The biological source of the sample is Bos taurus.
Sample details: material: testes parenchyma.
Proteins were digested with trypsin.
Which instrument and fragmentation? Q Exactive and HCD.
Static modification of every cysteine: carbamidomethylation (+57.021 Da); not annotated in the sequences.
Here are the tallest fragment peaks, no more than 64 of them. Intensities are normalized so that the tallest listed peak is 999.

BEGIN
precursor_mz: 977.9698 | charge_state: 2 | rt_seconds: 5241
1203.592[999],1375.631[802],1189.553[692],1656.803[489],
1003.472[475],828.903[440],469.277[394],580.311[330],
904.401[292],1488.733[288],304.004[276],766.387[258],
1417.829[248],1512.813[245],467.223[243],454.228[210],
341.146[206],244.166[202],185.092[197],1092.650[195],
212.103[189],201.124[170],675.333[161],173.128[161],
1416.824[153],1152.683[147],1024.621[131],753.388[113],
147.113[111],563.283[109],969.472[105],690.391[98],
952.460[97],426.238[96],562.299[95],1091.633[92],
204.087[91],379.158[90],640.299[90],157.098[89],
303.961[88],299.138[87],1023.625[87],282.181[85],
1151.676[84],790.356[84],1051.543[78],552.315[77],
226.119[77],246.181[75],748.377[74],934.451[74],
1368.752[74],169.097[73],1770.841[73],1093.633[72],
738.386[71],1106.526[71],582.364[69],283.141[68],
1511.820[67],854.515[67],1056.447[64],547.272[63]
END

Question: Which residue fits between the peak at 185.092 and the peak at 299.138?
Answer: The residue mass of asparagine (N) is 114.043, which matches the gap of 114.046.

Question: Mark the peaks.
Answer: 147.113 y1+, 157.098 a2+, 169.097 PA internal, 185.092 b2+, 212.103 PN internal, 246.181 y2+, 282.181 PAL internal, 283.141 NPA internal, 299.138 b3+, 379.158 b4-NH3+, 467.223 b5+, 547.272 y5+, 552.315 a6+, 562.299 b6-H2O+, 563.283 b6-NH3+, 580.311 b6+, 675.333 y6+, 748.377 b7-H2O+, 766.387 b7+, 790.356 y7+, 828.903 y14++, 904.401 y8+, 934.451 y16++, 952.460 b8+, 1003.472 y9+, 1051.543 b9+, 1189.553 y10+, 1375.631 y11+, 1488.733 y12+, 1656.803 y14+, 1770.841 y15+

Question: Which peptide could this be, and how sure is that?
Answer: SPNPALWWVNDQGDEVK
Confidence in the match: high

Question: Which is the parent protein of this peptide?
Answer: Acyl-coenzyme A synthetase ACSM1, mitochondrial (ACSM1, Q9BEA2), residues 69 to 85.

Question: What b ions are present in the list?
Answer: b2, b3, b5, b6, b7, b8 and b9.